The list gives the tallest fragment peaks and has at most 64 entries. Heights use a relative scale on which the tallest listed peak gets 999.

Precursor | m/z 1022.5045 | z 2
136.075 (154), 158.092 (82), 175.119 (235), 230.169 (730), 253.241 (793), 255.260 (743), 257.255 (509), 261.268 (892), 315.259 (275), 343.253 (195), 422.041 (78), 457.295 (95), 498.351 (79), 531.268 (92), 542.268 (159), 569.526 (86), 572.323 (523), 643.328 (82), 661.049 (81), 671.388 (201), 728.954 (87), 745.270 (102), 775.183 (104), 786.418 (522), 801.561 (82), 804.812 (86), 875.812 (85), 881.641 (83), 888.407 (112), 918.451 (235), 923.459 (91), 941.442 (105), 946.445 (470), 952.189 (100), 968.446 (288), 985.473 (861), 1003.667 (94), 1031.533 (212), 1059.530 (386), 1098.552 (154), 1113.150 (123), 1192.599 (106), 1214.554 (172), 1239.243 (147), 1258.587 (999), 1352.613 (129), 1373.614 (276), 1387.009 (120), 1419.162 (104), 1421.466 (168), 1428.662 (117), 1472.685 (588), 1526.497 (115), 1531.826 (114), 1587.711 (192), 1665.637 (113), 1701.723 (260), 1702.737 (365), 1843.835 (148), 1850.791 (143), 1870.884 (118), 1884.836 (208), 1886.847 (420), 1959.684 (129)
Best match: [TMT6plex]-INDVDC[Carbamidomethyl]LPGTSTFGYR
Posterior probability: 0.99
Modifications: a TMT 6/10/11-plex tag on the N-terminus and carbamidomethylation on C6
Chemical formula: C86[13C]4H139N22[15N]O29S
Theoretical neutral mass: 2042.9934 Da
Mass error: +0.5 ppm
Explained intensity: 51%
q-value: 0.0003
From protein: NADH dehydrogenase (Ubiquinone) 1 beta subcomplex subunit 2 (MGAL_10B053600, A0A8B6FUE6)
Residues: 38-53
Observed mass: 2042.994 Da
Residues the ladder does not order: G9-T12, F13-Y15
What each peak is: 136.075 [Imm-Y]; 158.092 [y1-17]; 175.119 [y1]; 230.169 [tag ion]; 315.259 [a1]; 343.253 [b1]; 457.295 [b2]; 542.268 [y4]; 572.323 [b3]; 671.388 [b4]; 786.418 [b5]; 888.407 [y8]; 918.451 [a6]; 946.445 [b6]; 968.446 [y9-17]; 985.473 [y9]; 1031.533 [a7]; 1059.530 [b7]; 1098.552 [y10]; 1258.587 [y11]; 1373.614 [y12]; 1472.685 [y13]; 1587.711 [y14]

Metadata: Species: Mytilus galloprovincialis. Sample details: run type: fraction series; material: gills; mixed conditions: control, solvent control (acetone) and TDCPP 10 µg/L at 7 and 28 days; extract: high pH reversed-phase peptide fraction; fraction: fraction 4. Cleaved with trypsin. Acquisition was done on LTQ Orbitrap Elite.